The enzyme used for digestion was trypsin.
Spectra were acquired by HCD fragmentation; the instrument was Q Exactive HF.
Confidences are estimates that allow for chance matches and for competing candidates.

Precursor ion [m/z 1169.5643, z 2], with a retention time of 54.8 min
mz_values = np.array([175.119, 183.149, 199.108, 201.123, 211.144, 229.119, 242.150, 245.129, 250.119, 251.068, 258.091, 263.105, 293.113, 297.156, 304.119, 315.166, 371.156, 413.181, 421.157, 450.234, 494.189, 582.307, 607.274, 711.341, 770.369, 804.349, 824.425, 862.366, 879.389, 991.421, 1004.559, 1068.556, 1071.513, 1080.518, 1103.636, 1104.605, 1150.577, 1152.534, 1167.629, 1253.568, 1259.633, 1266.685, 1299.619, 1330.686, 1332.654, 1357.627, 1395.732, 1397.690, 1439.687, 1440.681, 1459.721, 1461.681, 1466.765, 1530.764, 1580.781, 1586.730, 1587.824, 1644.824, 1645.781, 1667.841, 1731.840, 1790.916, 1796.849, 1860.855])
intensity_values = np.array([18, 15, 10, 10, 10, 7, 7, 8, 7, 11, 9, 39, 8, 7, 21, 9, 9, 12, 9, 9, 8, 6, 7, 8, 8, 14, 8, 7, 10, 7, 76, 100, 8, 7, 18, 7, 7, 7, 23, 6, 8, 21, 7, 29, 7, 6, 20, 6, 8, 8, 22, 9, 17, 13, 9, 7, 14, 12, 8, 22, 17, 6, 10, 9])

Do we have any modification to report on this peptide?
Yes. Modification list: oxidation on M16.

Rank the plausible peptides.
LSNYESNAEYVPFLEM(+15.99)LFR
Match probability: 90%
Could also be: none in contention

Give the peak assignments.
175.12 -> y1, 201.12 -> b2, 297.16 -> b3-H2O, 315.17 -> b3, 494.19 -> int. SNYE, 582.31 -> y4, 607.27 -> b5, 711.34 -> y5, 824.43 -> y6, 862.37 -> b8-NH3, 879.39 -> b8, 1004.56 -> y8-CH4SO, 1068.56 -> y8, 1167.63 -> y9, 1266.69 -> y10-CH4SO, 1330.69 -> y10, 1395.73 -> y11-CH4SO, 1459.72 -> y11, 1466.77 -> y12-CH4SO, 1530.76 -> y12, 1644.82 -> y13, 1667.84 -> y14-CH4SO, 1731.84 -> y14